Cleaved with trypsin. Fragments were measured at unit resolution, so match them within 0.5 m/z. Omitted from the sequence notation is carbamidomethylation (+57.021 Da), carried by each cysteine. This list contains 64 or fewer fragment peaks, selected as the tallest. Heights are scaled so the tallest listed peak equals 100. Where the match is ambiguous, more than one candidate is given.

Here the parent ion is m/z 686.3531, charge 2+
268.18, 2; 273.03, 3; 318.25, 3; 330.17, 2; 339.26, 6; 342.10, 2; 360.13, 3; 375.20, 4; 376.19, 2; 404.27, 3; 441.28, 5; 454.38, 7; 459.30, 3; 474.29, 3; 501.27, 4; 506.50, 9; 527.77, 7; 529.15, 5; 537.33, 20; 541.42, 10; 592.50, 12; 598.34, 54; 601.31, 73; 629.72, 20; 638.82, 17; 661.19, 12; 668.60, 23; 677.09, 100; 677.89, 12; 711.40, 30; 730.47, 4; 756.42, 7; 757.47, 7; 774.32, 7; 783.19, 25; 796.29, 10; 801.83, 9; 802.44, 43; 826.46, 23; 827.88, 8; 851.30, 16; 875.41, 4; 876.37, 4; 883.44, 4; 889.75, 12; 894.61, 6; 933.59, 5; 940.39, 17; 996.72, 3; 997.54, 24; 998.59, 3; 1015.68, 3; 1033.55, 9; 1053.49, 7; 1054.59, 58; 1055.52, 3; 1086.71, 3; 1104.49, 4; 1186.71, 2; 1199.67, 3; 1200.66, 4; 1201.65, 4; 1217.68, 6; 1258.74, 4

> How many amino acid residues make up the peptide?
It contains 14 residues.

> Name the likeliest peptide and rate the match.
#1 LGFGGNDLGSDALK(+8.01), 99%

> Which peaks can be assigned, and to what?
268.18 y2 | 318.25 b3 | 339.26 y3 | 375.20 b4 | 404.27 a5 | 454.38 y4 | 527.77 y11++ | 541.42 y5 | 592.50 y12-H2O++ | 598.34 y6 | 601.31 y12++ | 629.72 y13++ | 661.19 b7 | 677.09 parent-H2O++ | 711.40 y7 | 756.42 b8-H2O | 757.47 b8-NH3 | 774.32 b8 | 826.46 y8 | 940.39 y9 | 997.54 y10 | 998.59 y10 13C | 1033.55 b11 | 1054.59 y11 | 1055.52 y11 13C | 1104.49 b12 | 1199.67 b13-H2O | 1200.66 b13-NH3 | 1217.68 b13 | 1258.74 y13